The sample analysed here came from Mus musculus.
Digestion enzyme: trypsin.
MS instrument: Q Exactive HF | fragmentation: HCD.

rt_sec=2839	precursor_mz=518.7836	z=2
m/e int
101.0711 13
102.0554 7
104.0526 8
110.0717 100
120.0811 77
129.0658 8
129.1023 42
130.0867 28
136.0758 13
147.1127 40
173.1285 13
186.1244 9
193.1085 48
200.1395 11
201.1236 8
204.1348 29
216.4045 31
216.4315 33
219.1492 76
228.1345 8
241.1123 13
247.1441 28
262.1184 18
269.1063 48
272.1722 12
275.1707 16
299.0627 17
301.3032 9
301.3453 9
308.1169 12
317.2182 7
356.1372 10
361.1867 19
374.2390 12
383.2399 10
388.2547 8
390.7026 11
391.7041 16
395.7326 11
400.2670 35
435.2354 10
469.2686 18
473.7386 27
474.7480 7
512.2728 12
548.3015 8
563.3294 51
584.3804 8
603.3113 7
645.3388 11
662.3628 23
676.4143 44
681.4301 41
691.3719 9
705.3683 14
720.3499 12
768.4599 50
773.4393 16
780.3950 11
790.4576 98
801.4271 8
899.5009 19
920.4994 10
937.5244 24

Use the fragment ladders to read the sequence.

Precursor m/z = 518.7836, charge = 2+, neutral mass = 1035.553 Da.

y series read C-terminus first; origin at water plus a proton (19.018):
y1 147.1127: +128.0949 = K
y2 204.1348: +57.0221 = G
y3 317.2182: +113.0834 = L/I
y4 374.2390: +57.0208 = G
y6 584.3804: +210.1414 = possibly L/I + P
y7 681.4301: +97.0497 = P
y8 768.4599: +87.0298 = S
y9 899.5009: +131.0410 = M
From: last y ion; to: whole peptide (MH+); difference: 137.06 = H

b ladder, starting at 1.007 for a proton, read from the N-terminus:
b2 269.1063: +268.0990 = possibly H + M
b3 356.1372: +87.0309 = S
b(n) 720.3499: +364.2127 = a stretch that the mass alone does not identify
Final b -> MH+ less water: 298.20 = a stretch that the mass alone does not identify

Combined: HMSP[gap 210.1414]GLGK. These steps give only the mass of each gap. Mass does not tell L from I, so L stands for either.

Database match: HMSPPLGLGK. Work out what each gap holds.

PL accounts for the 210.1414 gap (calc. 210.137).
The whole peptide comes to 1035.554 Da, against 1035.553 measured.

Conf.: high
Peak annotations:
147.1127,y1
204.1348,y2
317.2182,y3
374.2390,y4
584.3804,y6
681.4301,y7
768.4599,y8
899.5009,y9
269.1063,b2
356.1372,b3
720.3499,b7
129.1023,y1-H2O
130.0867,y1-NH3
186.1244,y2-H2O
241.1123,a2
228.1345,int. GLG
104.0526,imm(M)
110.0717,imm(H)
Likely interfering peptide: VFNLYPRK/2 at m/z 518.80, with b2 247.1441, b3 361.1867, y3 400.2670, y4 563.3294, y5 676.4143, y6 790.4576, y7 937.5244